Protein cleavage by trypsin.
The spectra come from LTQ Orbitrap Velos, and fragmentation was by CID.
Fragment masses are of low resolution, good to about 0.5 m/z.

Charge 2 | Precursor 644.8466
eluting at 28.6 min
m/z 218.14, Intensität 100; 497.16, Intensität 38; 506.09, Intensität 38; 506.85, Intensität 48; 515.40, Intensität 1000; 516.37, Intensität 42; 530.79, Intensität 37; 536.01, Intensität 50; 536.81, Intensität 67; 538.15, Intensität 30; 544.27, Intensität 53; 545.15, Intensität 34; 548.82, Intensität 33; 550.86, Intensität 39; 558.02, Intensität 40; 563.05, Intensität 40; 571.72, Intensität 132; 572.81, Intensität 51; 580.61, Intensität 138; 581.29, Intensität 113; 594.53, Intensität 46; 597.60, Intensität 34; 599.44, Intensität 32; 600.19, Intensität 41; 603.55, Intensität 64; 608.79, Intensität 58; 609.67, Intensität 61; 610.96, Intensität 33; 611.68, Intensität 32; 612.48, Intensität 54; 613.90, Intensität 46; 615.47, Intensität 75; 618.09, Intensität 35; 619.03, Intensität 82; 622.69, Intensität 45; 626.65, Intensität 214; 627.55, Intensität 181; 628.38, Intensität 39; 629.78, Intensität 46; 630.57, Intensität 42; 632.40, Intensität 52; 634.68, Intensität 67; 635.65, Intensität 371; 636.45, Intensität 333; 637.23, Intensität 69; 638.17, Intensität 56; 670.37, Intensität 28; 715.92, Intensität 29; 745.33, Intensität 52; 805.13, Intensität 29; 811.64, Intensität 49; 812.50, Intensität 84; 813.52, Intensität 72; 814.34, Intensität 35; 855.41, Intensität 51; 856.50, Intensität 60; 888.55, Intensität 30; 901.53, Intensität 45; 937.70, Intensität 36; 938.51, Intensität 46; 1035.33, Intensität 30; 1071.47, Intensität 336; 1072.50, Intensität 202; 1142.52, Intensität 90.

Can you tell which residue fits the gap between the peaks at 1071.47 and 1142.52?
The residue matching the gap of 71.05 is alanine (A), residue mass 71.04.

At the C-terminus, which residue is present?
Lysine, written K.

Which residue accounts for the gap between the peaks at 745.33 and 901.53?
The spacing comes out at 156.20. That corresponds to arginine (R), residue mass 156.10.

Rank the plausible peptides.
GSDKRPTLTDAK (confidence 99%)

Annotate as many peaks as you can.
y2 +AK 218.14
y7 745.33
y8 +R 901.53
y9++ +K 515.40
b5 544.27
b8 +PTL 855.41
b10 +TD 1071.47
b11 +A 1142.52
b11++ 571.72
b9-H2O 938.51
parent-H2O++ 635.65
b10 M+1 1072.50

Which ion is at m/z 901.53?
Peak m/z 901.53 -> y8: the last 8 residues (RPTLTDAK), charge 1+.

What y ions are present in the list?
y2, y7, y8 and y9.